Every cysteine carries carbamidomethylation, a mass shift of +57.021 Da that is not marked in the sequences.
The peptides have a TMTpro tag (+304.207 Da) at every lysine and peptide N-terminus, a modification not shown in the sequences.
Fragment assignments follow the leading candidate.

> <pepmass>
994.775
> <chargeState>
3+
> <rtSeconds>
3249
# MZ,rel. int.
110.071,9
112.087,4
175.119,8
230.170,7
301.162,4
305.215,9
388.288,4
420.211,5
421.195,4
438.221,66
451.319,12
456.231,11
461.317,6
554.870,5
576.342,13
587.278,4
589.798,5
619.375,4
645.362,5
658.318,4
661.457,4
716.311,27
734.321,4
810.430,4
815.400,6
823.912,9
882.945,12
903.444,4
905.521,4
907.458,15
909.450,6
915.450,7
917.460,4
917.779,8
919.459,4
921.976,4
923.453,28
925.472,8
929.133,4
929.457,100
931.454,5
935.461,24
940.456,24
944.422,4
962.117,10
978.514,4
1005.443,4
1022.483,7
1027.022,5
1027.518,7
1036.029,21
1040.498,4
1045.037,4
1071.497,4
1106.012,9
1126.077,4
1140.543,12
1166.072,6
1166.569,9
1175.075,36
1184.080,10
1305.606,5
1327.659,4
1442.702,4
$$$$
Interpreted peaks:
- 175.119: y1 +R
- 461.317: b1 +R
- 576.342: b2 +D
- 1005.443: b5 +S(+79.97)FD
- 1027.518: b15++
- 1166.569: b17++ +DY
- 301.162: y3-H3PO4
- 438.221: y4-H3PO4
- 716.311: y6-H3PO4
- 944.422: y8-H3PO4
- 1140.543: y10-H3PO4
- 882.945: y16-H3PO4++
- 940.456: y17-H3PO4++
- 1071.497: y19-H3PO4++
- 645.362: b3-H3PO4
- 907.458: b5-H3PO4
- 1022.483: b6-H3PO4
- 589.798: b7-H3PO4++
- 823.912: b12-H3PO4++
- 921.976: b14-H3PO4++
- 978.514: b15-H3PO4++
- 1036.029: b16-H3PO4++
- 1175.075: b18-H3PO4++
- 962.117: precursor-H3PO4+++
- 110.071: immonium H
- 112.087: immonium R-NH3
- 305.215: intact tag
Shortlist:
1) RDS(+79.97)FDDRGPSLNPVLDYDHGS(+79.97)R (prob. 0.99)
Modifications: phosphorylation on S3 and phosphorylation on S21
Share of listed intensity explained: 50%
Protein: Matrin-3 (MATR3, P43243)
Taxon: Homo sapiens
Measured neutral mass: 2981.303 Da
Stretches of unproven order: S3-D5, D6-L15, D16-Y17, D18-S21

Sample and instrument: The sample under study is from Homo sapiens. The enzyme used for digestion was trypsin. Tandem mass spectra were obtained on Orbitrap Exploris 480 by means of HCD fragmentation.